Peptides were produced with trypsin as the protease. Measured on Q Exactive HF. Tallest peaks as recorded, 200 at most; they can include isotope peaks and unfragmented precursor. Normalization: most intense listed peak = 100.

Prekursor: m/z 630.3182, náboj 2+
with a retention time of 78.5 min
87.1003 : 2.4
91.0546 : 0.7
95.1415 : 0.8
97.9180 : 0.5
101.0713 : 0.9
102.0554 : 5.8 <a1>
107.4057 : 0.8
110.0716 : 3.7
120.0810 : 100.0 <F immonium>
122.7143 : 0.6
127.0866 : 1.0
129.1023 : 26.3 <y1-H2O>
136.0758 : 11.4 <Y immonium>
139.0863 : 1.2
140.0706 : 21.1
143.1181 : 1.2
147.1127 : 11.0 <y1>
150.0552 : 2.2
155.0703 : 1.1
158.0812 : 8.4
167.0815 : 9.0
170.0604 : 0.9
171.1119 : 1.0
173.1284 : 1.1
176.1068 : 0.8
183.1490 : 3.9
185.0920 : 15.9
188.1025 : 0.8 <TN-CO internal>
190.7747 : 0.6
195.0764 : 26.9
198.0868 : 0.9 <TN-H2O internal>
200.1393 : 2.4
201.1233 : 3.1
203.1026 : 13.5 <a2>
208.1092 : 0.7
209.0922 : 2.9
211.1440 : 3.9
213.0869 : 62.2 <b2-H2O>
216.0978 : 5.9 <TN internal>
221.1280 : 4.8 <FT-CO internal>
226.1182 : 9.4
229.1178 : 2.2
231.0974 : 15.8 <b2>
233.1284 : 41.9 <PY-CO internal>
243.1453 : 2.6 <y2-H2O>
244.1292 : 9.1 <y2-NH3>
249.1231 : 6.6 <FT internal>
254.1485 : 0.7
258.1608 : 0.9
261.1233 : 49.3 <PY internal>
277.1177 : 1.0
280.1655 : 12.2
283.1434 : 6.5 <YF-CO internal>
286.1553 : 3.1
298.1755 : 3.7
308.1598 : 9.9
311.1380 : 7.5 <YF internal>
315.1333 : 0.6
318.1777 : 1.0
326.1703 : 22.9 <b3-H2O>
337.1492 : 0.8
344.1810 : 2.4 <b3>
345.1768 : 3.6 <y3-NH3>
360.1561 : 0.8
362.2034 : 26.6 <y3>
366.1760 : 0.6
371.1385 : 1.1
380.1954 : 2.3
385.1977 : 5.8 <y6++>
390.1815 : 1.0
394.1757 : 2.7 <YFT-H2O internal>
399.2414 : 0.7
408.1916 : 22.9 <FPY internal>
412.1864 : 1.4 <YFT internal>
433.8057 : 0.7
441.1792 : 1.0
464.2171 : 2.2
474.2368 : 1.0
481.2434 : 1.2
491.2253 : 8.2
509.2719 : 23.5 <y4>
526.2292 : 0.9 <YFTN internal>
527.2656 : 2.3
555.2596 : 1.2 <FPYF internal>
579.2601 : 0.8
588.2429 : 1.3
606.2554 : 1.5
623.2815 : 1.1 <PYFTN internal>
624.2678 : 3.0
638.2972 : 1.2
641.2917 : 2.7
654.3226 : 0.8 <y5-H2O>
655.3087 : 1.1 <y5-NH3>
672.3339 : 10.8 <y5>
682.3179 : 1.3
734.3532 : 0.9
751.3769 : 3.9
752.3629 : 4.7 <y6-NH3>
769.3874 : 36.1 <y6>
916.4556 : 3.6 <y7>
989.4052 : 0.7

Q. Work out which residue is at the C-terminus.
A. Lysine (K)

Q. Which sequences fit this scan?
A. ETLFPYFTNK
Estimated probability: 99%
Other possibilities: n/a